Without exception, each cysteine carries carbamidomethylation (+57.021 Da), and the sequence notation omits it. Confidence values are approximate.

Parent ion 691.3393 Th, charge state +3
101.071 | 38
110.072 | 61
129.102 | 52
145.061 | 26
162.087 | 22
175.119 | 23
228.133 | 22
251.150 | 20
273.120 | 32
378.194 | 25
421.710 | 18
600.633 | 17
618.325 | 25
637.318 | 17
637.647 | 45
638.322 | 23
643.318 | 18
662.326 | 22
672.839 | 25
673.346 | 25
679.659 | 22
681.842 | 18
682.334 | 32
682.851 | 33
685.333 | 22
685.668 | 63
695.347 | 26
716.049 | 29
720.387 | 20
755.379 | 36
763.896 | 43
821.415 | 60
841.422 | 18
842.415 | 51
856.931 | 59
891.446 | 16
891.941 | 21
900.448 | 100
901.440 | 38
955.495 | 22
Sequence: SGQSADSKQDLLSHEQ(+0.98)KGR (good)
PTMs: deamidation on Q16 | Chemical formula: C83H138N28O34 | Precursor mass error: +1.5 ppm | Intensity explained: 64% | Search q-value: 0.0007 | Species: Homo sapiens | Order not fixed by the main ion series: K8-L11, E15-G18
Ion assignments:
101.071 | 38 (imm. Q)
110.072 | 61 (imm. H)
129.102 | 52 (?)
145.061 | 26 (b2)
162.087 | 22 (?)
175.119 | 23 (y1)
228.133 | 22 (?)
251.150 | 20 (?)
273.120 | 32 (b3)
378.194 | 25 (y6(2+))
421.710 | 18 (y7(2+))
600.633 | 17 (y16(3+))
618.325 | 25 (y5)
637.318 | 17 (?)
637.647 | 45 (?)
638.322 | 23 (?)
643.318 | 18 (y17(3+))
662.326 | 22 (y18(3+))
672.839 | 25 (?)
673.346 | 25 (?)
679.659 | 22 (?)
681.842 | 18 (?)
682.334 | 32 (?)
682.851 | 33 (?)
685.333 | 22 (p-H2O(3+))
685.668 | 63 (p-NH3(3+))
695.347 | 26 (?)
716.049 | 29 (?)
720.387 | 20 (y12(2+))
755.379 | 36 (y6)
763.896 | 43 (y13(2+))
821.415 | 60 (y14(2+))
841.422 | 18 (?)
842.415 | 51 (y7)
856.931 | 59 (y15(2+))
891.446 | 16 (y16-H2O(2+))
891.941 | 21 (y16-NH3(2+))
900.448 | 100 (y16(2+))
901.440 | 38 (?)
955.495 | 22 (y8)

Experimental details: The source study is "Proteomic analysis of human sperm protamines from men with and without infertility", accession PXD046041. Organism(s): Homo sapiens. Sample conditions: material: sperm; extract: acid-extracted protamines, gel bands of protamine 1 and 2. Digestion protease: trypsin. Recorded on Orbitrap Fusion Lumos.